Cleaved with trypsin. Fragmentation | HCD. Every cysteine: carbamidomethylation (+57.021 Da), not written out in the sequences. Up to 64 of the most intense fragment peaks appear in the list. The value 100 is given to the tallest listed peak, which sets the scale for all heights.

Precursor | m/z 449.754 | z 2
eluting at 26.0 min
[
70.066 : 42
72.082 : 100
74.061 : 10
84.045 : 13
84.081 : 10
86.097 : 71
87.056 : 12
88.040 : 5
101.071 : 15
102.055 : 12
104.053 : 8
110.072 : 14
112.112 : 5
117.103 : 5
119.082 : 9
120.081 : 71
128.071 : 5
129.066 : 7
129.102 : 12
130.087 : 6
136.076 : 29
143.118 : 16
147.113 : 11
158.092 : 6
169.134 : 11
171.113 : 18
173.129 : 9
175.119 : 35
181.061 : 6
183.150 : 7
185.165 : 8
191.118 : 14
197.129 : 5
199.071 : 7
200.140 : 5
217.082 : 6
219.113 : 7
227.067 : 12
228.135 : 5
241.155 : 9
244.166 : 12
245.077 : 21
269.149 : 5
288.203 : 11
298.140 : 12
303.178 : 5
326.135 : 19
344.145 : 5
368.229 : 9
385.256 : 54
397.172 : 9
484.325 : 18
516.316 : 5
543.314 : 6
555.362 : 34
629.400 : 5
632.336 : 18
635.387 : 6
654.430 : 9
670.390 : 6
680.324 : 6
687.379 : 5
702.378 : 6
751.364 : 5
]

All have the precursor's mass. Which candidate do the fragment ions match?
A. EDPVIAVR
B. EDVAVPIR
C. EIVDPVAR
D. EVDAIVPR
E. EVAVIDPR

Candidate B.

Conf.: firm
Ion assignments: 175.12 -> y1 | 288.20 -> y2 | 385.26 -> y3 | 484.33 -> y4 | 555.36 -> y5 | 654.43 -> y6 | 245.08 -> b2 | 344.15 -> b3 | 158.09 -> y1-NH3 | 368.23 -> y3-NH3 | 227.07 -> b2-H2O | 326.14 -> b3-H2O | 397.17 -> b4-H2O | 102.06 -> a1 | 217.08 -> a2 | 143.12 -> int VA-CO | 169.13 -> int VP-CO | 171.11 -> int VA | 197.13 -> int VP | 70.07 -> imm(P) | 72.08 -> imm(V) | 84.05 -> imm(E-H2O) | 86.10 -> imm(L/I) | 88.04 -> imm(D)